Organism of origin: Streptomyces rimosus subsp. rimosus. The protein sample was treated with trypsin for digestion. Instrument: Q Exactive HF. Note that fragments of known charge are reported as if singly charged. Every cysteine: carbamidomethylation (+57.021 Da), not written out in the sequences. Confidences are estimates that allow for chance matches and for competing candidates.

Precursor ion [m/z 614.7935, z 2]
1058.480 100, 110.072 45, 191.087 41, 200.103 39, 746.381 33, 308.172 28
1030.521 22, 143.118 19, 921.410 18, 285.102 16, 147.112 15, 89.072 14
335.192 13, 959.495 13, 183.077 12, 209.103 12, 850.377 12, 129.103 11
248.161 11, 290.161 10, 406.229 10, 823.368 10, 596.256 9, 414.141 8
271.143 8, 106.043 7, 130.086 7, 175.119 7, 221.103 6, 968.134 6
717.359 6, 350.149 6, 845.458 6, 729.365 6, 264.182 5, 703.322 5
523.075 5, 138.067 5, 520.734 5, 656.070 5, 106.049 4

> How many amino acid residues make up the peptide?
It contains 12 residues.

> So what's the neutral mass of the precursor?
1227.572 Da [(m/z − 1.00728) × 2].

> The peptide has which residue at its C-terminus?
Lysine, symbol K.

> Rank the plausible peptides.
- AVHAEDAEASTK - 0.99

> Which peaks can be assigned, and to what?
110.072 is imm. H; 129.103 is y1-H2O; 130.086 is y1-NH3; 143.118 is a2; 147.112 is y1; 209.103 is int. HA; 248.161 is y2; 290.161 is b3-H2O; 308.172 is b3; 335.192 is y3; 406.229 is y4; 520.734 is y10-H2O++; 703.322 is y7-H2O; 823.368 is b8; 850.377 is y8; 921.410 is y9; 1058.480 is y10

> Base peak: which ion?
m/z 1058.480: y10, the last 10 residues (HAEDAEASTK), charge 1+.

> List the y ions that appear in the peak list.
y1, y2, y3, y4, y8, y9 and y10.

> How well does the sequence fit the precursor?
Theoretical m/z 614.7938; mass error -0.6 ppm.

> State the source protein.
Methylthioribose-1-phosphate isomerase (mtnA, A0ABY3Z553), residues 138 to 149.